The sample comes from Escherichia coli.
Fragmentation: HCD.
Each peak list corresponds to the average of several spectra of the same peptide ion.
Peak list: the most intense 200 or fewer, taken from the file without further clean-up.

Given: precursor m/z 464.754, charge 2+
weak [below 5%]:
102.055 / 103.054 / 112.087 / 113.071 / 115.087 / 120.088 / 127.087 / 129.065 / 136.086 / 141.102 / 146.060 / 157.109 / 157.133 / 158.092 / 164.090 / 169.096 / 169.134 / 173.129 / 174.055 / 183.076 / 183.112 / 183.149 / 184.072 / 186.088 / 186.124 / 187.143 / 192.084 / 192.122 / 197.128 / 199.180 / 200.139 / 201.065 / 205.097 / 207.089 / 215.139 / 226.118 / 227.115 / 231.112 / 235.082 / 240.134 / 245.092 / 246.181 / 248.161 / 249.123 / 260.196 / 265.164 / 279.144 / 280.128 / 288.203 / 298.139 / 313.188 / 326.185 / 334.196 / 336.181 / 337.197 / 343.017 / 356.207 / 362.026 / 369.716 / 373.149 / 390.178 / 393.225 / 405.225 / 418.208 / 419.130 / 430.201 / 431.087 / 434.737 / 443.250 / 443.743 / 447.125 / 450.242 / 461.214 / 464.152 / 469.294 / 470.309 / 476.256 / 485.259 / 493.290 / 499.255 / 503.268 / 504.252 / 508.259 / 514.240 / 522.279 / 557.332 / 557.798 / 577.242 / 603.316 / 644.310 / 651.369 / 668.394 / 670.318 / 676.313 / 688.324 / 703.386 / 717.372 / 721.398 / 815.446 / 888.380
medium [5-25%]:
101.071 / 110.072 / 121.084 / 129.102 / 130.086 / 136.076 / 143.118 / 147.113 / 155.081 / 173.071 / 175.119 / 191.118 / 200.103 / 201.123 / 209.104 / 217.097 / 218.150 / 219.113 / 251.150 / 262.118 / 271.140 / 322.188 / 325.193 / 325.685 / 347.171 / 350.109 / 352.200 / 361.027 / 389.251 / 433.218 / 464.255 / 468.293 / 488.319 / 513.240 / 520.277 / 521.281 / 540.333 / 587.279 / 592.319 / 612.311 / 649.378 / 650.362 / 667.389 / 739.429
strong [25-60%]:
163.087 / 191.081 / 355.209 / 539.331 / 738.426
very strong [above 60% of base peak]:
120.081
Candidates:
1. [Carbamyl]-FAQAIHAK | high
Elemental formula: C42H65N13O11; Theoretical neutral mass: 927.4927 Da; Explained intensity: 60%; Protein match: Isocitrate lyase (aceA, P0A9G6); Organism: Escherichia coli; Residues the ladder does not order: none
Matched peaks:
mz,ion
101.07,immonium Q
110.07,immonium H
120.08,immonium F
121.08,immonium F M+1
129.10,y1-H2O
130.09,y1-NH3
147.11,y1
163.09,a1
164.09,a1 M+1
191.08,b1
192.08,b1 M+1
200.10,internal-AQ
200.14,y2-H2O
201.12,y2-NH3
209.10,internal-HA
218.15,y2
251.15,internal-IH
262.12,b2
271.14,internal-AQA
313.19,internal-QAI
322.19,internal-AIH
325.69,y6-NH3(2+)
326.19,y6-NH3(2+) M+1
334.20,y6(2+)
337.20,y3-H2O
355.21,y3
356.21,y3 M+1
369.72,y7(2+)
373.15,b3-NH3
390.18,b3
393.23,internal-AIHA
433.22,a4
450.24,internal-QAIH
461.21,b4
468.29,y4
469.29,y4 M+1
539.33,y5
540.33,y5 M+1
650.36,y6-NH3
651.37,y6-NH3 M+1
667.39,y6
668.39,y6 M+1
721.40,y7-NH3
738.43,y7
739.43,y7 M+1